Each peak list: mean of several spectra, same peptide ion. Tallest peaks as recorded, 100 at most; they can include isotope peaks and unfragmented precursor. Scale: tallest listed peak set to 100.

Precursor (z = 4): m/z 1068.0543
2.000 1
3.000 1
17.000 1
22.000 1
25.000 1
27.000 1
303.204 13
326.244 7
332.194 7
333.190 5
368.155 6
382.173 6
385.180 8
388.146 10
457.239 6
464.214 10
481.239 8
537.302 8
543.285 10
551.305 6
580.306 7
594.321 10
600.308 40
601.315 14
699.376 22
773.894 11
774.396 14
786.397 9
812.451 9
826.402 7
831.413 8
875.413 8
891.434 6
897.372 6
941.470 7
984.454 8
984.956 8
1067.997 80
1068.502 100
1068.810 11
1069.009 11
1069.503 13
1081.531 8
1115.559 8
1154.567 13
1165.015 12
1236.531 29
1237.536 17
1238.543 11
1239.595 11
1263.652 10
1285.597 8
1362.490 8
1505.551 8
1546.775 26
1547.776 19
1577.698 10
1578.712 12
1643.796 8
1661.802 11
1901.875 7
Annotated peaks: y4 332.194, y6 +PN 543.285, y7 +G 600.308, y8 +V 699.376, y9 +I 812.451, y12 +HWQ 1263.652, y15 +PGE 1546.775, y15²⁺ 773.894, b3 +IVL 326.244, y16-NH3 1643.796, b5-NH3 537.302, b6-NH3 594.321, internal NNGV 385.180, internal VSYN 464.214, y7 isotope 601.315, y15²⁺ isotope 774.396, y15 isotope 1547.776
Top candidate: IVLNNGVVSYNDRPILNNLSWQVNPGEHWQIVGPNGAGK - low, 60%; or another sequence or form - low, 40%

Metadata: Sample: Escherichia coli. Fragmentation method: HCD.